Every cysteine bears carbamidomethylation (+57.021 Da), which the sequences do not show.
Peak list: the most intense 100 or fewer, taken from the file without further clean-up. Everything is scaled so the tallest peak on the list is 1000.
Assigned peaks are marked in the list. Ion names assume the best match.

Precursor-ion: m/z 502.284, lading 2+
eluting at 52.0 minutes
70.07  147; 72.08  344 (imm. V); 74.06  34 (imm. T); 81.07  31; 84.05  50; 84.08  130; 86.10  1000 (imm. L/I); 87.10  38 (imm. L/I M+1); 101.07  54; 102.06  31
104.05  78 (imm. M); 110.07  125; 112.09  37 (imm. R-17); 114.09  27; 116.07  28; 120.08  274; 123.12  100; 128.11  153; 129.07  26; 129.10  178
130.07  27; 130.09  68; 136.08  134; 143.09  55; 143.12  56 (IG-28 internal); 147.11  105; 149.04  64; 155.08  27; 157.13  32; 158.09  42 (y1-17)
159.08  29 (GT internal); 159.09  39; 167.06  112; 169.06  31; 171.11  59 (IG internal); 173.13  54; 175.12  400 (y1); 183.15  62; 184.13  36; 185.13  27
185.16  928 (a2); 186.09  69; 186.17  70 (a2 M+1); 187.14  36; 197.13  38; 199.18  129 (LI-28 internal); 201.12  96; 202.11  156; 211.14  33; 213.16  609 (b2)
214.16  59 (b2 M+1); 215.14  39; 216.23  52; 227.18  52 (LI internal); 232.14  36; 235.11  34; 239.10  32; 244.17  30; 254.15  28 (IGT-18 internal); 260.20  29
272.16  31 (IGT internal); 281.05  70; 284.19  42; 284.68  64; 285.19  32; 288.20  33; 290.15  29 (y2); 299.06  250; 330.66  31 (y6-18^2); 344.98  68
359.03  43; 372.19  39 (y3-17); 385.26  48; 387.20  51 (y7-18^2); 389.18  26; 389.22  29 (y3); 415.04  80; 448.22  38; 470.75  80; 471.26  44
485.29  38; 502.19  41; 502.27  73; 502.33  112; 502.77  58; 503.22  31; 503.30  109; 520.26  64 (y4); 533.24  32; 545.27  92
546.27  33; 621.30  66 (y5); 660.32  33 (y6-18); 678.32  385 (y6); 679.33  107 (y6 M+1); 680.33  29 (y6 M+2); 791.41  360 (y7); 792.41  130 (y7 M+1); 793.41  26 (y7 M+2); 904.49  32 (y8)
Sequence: VLIGTMVDR
Certainty: almost certain
Alternative assignments: none
Formula: C43H78N12O13S
Monoisotopic mass: 1002.5532 Da
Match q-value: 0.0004

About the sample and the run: Species of origin: Mus musculus. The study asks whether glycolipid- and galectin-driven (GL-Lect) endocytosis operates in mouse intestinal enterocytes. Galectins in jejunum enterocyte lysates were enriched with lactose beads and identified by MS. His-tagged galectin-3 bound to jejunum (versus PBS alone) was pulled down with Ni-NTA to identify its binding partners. Conditions of this sample: strain: C57BL/6; material: jejunum enterocytes. enzyme=trypsin. The data were collected using HCD fragmentation.